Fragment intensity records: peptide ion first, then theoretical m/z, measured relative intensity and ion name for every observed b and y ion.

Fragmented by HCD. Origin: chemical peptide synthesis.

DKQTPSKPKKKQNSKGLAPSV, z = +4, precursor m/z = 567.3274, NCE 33
(983.0656, 11) = b_18++
(947.5471, 4) = b_17++
(897.5334, 11) = y_17++
(891.0051, 4) = b_16++
(862.4943, 9) = b_15++
(849.0071, 4) = y_16++
(785.4152, 6) = b_7+
(741.4435, 22) = y_14++
(717.0745, 47) = b_20+++
(688.0638, 5) = b_19+++
(675.0601, 8) = y_19+++
(657.3203, 5) = b_6+
(655.7128, 100) = b_18+++
(633.8801, 3) = b_11++
(632.3740, 24) = y_18+++
(632.0338, 9) = b_17+++
(598.6914, 13) = y_17+++
(594.3391, 5) = b_16+++
(575.3320, 4) = b_15+++
(569.8326, 3) = b_10++
(505.7851, 3) = b_9++
(494.6315, 3) = y_14+++
(473.2354, 24) = b_4+
(465.6087, 3) = b_12+++
(422.9225, 2) = b_11+++
(373.2082, 4) = y_4+
(372.1878, 26) = b_3+
(302.1711, 95) = y_3+
(244.1292, 39) = b_2+
(205.1183, 26) = y_2+
(118.0863, 47) = y_1+

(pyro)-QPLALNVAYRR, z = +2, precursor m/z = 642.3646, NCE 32
(1109.6102, 20) = b_10+
(962.5530, 2) = y_8+
(891.5159, 9) = y_7+
(790.4457, 3) = b_8+
(778.4318, 17) = y_6+
(719.4086, 23) = b_7+
(664.3889, 7) = y_5+
(620.3402, 13) = b_6+
(565.3205, 14) = y_4+
(538.3222, 10) = y_9++
(506.2973, 27) = b_5+
(494.2834, 6) = y_3+
(481.7802, 11) = y_8++
(446.2616, 12) = y_7++
(393.2133, 100) = b_4+
(389.7196, 7) = y_6++
(332.6981, 3) = y_5++
(331.2201, 3) = y_2+
(322.1761, 18) = b_3+
(209.0921, 12) = b_2+
(175.1190, 56) = y_1+

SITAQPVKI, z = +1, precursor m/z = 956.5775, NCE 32
(756.4614, 8) = y_7+
(697.3879, 4) = b_7+
(655.4138, 6) = y_6+
(598.3195, 8) = b_6+
(501.2667, 13) = b_5+
(456.3181, 100) = y_4+
(373.2082, 14) = b_4+
(359.2653, 5) = y_3+
(302.1711, 23) = b_3+
(260.1969, 44) = y_2+
(201.1234, 11) = b_2+

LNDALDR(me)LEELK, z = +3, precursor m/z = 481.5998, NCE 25
(1183.5953, 2) = b_10+
(665.3541, 100) = y_11++
(608.3326, 76) = y_10++
(550.8192, 19) = y_9++
(515.3006, 21) = y_8++
(458.7585, 9) = y_7++
(401.2451, 2) = y_6++
(389.2395, 1) = y_3+
(343.1612, 2) = b_3+
(260.1969, 11) = y_2+
(228.1343, 9) = b_2+
(147.1128, 6) = y_1+

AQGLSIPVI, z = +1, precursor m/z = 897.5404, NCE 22
(766.4457, 9) = b_8+
(698.4447, 3) = y_7+
(667.3774, 1) = b_7+
(570.3246, 100) = b_6+
(528.3392, 3) = y_5+
(457.2405, 9) = b_5+
(441.3072, 8) = y_4+
(370.2085, 9) = b_4+
(328.2231, 37) = y_3+
(257.1244, 2) = b_3+